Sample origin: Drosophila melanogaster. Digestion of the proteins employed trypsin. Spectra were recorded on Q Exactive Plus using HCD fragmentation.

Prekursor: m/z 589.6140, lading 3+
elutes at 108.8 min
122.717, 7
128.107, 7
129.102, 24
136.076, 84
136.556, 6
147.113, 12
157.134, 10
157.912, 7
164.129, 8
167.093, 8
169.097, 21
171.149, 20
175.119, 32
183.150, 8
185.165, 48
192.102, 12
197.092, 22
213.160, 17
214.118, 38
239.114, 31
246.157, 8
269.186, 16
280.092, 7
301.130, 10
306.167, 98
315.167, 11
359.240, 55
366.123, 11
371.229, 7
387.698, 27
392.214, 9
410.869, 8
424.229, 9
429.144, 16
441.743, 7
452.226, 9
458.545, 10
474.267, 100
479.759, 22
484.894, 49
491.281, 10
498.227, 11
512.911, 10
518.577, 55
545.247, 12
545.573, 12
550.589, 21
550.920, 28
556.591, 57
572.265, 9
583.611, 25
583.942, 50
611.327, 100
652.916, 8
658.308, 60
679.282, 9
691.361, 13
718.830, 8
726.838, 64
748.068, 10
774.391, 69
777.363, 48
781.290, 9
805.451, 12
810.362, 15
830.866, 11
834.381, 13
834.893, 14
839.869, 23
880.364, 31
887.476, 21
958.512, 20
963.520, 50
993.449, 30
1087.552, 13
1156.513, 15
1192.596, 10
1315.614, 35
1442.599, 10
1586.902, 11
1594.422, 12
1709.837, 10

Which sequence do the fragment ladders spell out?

The precursor, m/z 589.6140 with charge state 3+, has neutral mass 1765.820 Da.

y ions: C-terminus first, starting mass water plus a proton (19.018):
y1 175.119: +156.101 = R
y2 246.157: +71.038 = A
y3 359.240: +113.083 = L/I
y4 474.267: +115.027 = D
y5 611.327: +137.060 = H
y6 774.391: +163.064 = Y
y7 887.476: +113.085 = L/I
y8 958.512: +71.036 = A
y9 1087.552: +129.040 = E
y10 1315.614: +228.062 = C(+125.05)
Gap between the last y ion and the whole peptide (MH+): 451.21 = a gap, not read here

b series | from N-terminus | start H+ (1.007):
b2 214.118: +213.111 = tentatively G + R, or N + V, order unknown
b3 315.167: +101.049 = T
b4 452.226: +137.059 = H
b(n) 880.364: +428.138 = a gap, not read here
b(n) 993.449: +113.085 = L/I
b(n) 1156.513: +163.064 = Y

Combined: {213.111}THC[Nethylmaleimide]EALYHDLAR. These steps give only the mass of each gap. Leu and Ile weigh the same, so both are written L.

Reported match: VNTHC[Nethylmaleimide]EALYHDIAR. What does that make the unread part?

Gap 213.111 -> VN (213.111)
Total: 1765.821 Da calculated, 1765.820 Da from the precursor.

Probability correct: 0.99
Labelled peaks: 136.076 -> imm(Y) | 175.119 -> y1 | 197.092 -> b2-NH3 | 214.118 -> b2 | 239.114 -> int(TH) | 246.157 -> y2 | 301.130 -> int(YH) | 306.167 -> y5²⁺ | 315.167 -> b3 | 359.240 -> y3 | 366.123 -> int(HC[Nethylmaleimide]) | 387.698 -> y6²⁺ | 424.229 -> a4 | 429.144 -> int(C[Nethylmaleimide]EA) | 452.226 -> b4 | 474.267 -> y4 | 479.759 -> y8²⁺ | 484.894 -> y11³⁺ | 518.577 -> y12³⁺ | 556.591 -> y13³⁺ | 583.611 -> precursor-H2O³⁺ | 583.942 -> precursor-NH3³⁺ | 611.327 -> y5 | 658.308 -> y10²⁺ | 726.838 -> y11²⁺ | 774.391 -> y6 | 777.363 -> y12²⁺ | 834.381 -> y13²⁺ | 880.364 -> b7 | 887.476 -> y7 | 958.512 -> y8 | 993.449 -> b8 | 1087.552 -> y9 | 1156.513 -> b9 | 1315.614 -> y10